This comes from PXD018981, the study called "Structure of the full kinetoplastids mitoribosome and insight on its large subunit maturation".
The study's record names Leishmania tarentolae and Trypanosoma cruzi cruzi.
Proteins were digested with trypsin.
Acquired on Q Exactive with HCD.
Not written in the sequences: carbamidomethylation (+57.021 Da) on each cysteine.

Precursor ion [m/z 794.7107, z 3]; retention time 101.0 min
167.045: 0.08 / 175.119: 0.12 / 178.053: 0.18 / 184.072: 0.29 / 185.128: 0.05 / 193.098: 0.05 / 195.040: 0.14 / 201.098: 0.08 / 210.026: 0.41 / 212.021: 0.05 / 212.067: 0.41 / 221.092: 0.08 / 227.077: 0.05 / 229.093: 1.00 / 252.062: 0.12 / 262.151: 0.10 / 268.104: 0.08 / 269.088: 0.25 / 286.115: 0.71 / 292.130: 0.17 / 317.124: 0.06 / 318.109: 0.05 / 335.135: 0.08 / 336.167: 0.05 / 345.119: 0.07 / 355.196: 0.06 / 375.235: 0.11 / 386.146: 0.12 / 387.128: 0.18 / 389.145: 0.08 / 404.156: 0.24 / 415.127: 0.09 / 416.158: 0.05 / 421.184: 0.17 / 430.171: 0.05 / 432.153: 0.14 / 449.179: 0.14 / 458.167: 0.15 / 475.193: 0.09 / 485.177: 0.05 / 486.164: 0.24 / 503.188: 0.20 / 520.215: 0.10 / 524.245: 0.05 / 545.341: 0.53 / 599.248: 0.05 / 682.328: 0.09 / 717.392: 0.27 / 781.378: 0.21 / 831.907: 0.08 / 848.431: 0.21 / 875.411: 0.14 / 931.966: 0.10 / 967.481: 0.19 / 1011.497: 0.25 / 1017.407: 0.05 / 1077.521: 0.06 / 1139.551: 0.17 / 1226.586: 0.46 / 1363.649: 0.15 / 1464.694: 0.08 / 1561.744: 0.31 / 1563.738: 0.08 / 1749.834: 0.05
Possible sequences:
- NNGYAISTPTHSQYMGDGILSR, 0.99
Mods: none | Chemical formula: C101H156N30O35S | Monoisotopic mass: 2381.1070 Da | Intensity explained: 70% | Source protein: 2-oxoisovalerate dehydrogenase subunit alpha (LtaPh_2116300, A0A640KG17) | Location: 302-323 | Organism: Leishmania tarentolae | Observed mass: 2381.110 Da | Order not shown by the fragments: G16-D17, G18-I19
Identified fragments: [(175.12, "y_1"), (185.13, "int(AI)"), (193.10, "int(GY-CO)"), (201.10, "a_2"), (212.07, "b_2-NH3"), (221.09, "int(GY)"), (229.09, "b_2"), (262.15, "y_2"), (268.10, "b_3-H2O"), (269.09, "b_3-NH3"), (286.12, "b_3"), (292.13, "int(QY)"), (335.14, "int(NGY)"), (336.17, "int(PTH)"), (375.24, "y_3"), (421.18, "a_4"), (432.15, "b_4-NH3"), (449.18, "b_4"), (503.19, "b_5-NH3"), (520.22, "b_5"), (545.34, "y_5"), (682.33, "y_12++"), (717.39, "y_7"), (781.38, "y_14++"), (831.91, "y_15++"), (848.43, "y_8"), (875.41, "y_16++"), (931.97, "y_17++"), (967.48, "y_18++"), (1011.50, "y_9"), (1077.52, "y_20++"), (1139.55, "y_10"), (1226.59, "y_11"), (1363.65, "y_12"), (1464.69, "y_13"), (1561.74, "y_14"), (1749.83, "y_16")]